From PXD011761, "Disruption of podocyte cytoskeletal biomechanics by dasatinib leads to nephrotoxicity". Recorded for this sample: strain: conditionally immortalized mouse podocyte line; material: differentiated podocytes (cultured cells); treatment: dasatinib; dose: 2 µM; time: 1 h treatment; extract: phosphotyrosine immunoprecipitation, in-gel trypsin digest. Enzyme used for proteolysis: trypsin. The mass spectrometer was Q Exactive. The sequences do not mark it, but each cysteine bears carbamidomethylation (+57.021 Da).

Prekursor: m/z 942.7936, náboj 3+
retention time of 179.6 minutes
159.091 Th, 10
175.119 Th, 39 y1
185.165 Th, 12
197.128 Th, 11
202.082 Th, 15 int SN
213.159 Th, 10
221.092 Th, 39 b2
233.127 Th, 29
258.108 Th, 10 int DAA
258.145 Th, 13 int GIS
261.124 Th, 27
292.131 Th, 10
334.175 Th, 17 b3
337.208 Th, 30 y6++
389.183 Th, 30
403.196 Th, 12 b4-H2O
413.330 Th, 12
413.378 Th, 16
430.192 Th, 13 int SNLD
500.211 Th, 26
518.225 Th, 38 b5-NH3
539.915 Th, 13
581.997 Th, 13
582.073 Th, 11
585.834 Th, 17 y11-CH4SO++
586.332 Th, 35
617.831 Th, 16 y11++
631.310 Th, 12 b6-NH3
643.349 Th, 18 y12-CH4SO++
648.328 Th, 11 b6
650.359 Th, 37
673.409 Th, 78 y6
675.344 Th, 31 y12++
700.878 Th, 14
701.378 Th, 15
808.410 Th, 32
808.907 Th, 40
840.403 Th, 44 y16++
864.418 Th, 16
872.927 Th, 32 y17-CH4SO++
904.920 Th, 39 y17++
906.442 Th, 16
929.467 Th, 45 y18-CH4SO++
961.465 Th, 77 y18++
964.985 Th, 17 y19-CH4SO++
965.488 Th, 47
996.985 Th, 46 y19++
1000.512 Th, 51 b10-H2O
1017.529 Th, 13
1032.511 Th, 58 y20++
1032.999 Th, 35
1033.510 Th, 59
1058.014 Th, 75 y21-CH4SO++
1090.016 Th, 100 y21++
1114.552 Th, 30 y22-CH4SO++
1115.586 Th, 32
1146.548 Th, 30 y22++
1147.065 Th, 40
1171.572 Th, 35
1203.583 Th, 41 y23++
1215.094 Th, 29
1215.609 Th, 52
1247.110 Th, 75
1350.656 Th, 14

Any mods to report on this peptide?
Yes. The peptide carries the following: oxidation on M17.

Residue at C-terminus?
It is arginine (R).

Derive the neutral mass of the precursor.
2825.359 Da, the result of (m/z minus 1.00728) times 3.

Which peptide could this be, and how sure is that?
YGISNLDAAIEGASDDM(+15.99)TVVDAASLRR
Confidence: secure, 99%

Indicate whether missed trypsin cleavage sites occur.
1 (after R26).

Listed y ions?
y1, y6, y11, y12, y16, y17, y18, y19, y20, y21, y22 and y23.